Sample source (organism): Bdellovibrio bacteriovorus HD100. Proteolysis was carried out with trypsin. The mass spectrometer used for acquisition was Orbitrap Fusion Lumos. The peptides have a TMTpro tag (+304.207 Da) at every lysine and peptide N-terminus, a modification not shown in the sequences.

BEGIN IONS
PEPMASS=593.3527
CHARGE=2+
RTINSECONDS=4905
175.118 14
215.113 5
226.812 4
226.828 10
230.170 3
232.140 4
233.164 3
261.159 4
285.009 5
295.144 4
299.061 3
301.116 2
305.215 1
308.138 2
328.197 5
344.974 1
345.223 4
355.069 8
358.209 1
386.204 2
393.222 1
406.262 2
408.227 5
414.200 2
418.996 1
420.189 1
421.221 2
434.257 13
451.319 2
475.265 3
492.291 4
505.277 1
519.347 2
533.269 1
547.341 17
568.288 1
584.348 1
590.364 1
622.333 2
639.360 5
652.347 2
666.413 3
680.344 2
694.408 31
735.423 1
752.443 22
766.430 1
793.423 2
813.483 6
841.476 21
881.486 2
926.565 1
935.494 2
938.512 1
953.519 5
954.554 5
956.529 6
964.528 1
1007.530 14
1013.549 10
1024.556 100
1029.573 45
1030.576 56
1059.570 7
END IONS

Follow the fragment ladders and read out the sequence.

Precursor: m/z 593.3527; charge: 2+; neutral mass: 1184.691 Da.

Reading the y ions from the C-terminus, with water plus a proton (19.018) as the start:
y1 175.118: +156.100 = R
y2 232.140: +57.022 = G
y3 345.223: +113.083 = L/I
y4 492.291: +147.068 = F
y5 639.360: +147.069 = F
y6 752.443: +113.083 = L/I
Last y ion to whole peptide (MH+): 433.26 = E with the terminal +304.21

The b-ion series, read from the N-terminus, with a start of 1.007 (one proton):
b1 434.257: +433.250 = E with the terminal +304.21
b2 547.341: +113.084 = L/I
b3 694.408: +147.067 = F
b4 841.476: +147.068 = F
b5 954.554: +113.078 = L/I
Last b ion to whole peptide (MH+, less water): 213.13 = possibly G + R

Peptide: EIFFLGR | calculated mass: 1184.688 Da. The mass differences alone cannot distinguish L from I.

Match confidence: confident
Identified fragments:
mz,ion
175.12,y1
232.14,y2
345.22,y3
492.29,y4
639.36,y5
752.44,y6
434.26,b1
547.34,b2
694.41,b3
841.48,b4
954.55,b5
215.11,y2-NH3
328.20,y3-NH3
475.27,y4-NH3
622.33,y5-NH3
735.42,y6-NH3
406.26,a1
519.35,a2
666.41,a3
813.48,a4
926.57,a5
584.35,precursor-H2O^2
408.23,IFF internal
305.22,tag ion